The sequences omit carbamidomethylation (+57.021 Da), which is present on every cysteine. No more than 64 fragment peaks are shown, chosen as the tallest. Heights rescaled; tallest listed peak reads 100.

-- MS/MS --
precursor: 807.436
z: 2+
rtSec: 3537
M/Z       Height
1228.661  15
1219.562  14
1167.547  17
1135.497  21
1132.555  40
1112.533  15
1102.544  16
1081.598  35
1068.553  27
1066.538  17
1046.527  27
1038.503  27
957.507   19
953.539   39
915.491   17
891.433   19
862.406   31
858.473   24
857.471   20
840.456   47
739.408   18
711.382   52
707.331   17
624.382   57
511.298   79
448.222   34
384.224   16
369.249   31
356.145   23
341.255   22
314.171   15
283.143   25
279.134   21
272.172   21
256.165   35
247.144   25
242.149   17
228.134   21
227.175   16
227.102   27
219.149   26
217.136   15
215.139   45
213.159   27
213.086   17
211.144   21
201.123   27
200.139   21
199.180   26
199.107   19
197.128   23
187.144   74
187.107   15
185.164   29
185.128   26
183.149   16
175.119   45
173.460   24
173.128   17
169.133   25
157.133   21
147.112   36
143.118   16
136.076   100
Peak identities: y1 175.119, a2 187.144, b2-H2O 197.128, b2 215.139, y2 272.172, y5 511.298, y6 624.382, y7 739.408, y8 840.456, y9 953.539, y10 1081.598, y11 1228.661
What it could be: {"TLGNFQLTDIPAAPR": "99%"}
Molecular formula: C72H116N20O22
Monoisotopic mass: 1612.8573 Da
Intensity explained: 28%

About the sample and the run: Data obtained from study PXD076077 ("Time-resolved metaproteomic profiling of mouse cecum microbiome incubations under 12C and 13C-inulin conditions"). Mouse cecal microbial communities were incubated anaerobically in diluted medium with inulin, either unlabeled or uniformly 13C-labeled, to trace substrate assimilation into proteins by proteomic stable isotope probing. Samples were taken over a 24-hour time course (0–24 h) with biological replicates and analysed by label-free metaproteomics. The peptides result from digestion with trypsin. Instrument: Orbitrap Fusion; fragmentation: HCD.